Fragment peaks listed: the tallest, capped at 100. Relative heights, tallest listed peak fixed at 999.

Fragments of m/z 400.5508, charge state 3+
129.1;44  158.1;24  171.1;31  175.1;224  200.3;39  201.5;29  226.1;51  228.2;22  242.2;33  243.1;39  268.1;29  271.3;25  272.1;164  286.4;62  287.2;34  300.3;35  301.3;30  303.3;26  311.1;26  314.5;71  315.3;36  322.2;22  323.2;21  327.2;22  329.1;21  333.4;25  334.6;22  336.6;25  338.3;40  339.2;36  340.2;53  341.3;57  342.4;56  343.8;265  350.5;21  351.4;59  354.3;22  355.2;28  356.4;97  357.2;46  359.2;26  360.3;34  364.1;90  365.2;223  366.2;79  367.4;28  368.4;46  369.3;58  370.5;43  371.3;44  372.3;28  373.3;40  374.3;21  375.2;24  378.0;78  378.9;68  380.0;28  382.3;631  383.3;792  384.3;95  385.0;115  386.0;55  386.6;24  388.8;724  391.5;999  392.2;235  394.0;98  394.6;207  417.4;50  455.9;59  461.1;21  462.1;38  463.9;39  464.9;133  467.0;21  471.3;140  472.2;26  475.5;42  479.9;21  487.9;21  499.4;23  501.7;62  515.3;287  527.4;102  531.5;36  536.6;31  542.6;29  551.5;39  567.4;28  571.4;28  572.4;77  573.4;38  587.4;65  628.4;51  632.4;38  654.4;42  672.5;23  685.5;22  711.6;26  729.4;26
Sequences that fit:
- KLEQETAQPR (almost certain)
Modifications: none; Chemical formula: C50H86N16O18; Theoretical neutral mass: 1198.6306 Da; Bonds covered: 6 of 9; Stretches of unproven order: K1-L2, E3-Q4, A7-Q8
Assignments:
175.1  y1
242.2  b2
272.1  y2
356.4  b6-H2O++
365.2  b6++
382.3  y3-H2O
383.3  y3-NH3
384.3  y3-NH3 iso1
394.6  p-H2O+++
464.9  b8++
471.3  y4
472.2  y4 iso1
499.4  b4
527.4  y9-H2O++
628.4  b5
729.4  b6

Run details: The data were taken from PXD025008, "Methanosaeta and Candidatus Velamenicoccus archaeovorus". Experimental condition: run type: fraction series; organism: Methanosaeta and Candidatus Velamenicoccus archaeovorus (enrichment culture); material: cells; medium: methanogenic medium with limonene as carbon source; fraction: gel slice 10. enzyme=trypsin. Setup: LTQ Orbitrap Velos, CID. Expect fragment mass errors of up to 0.5 m/z.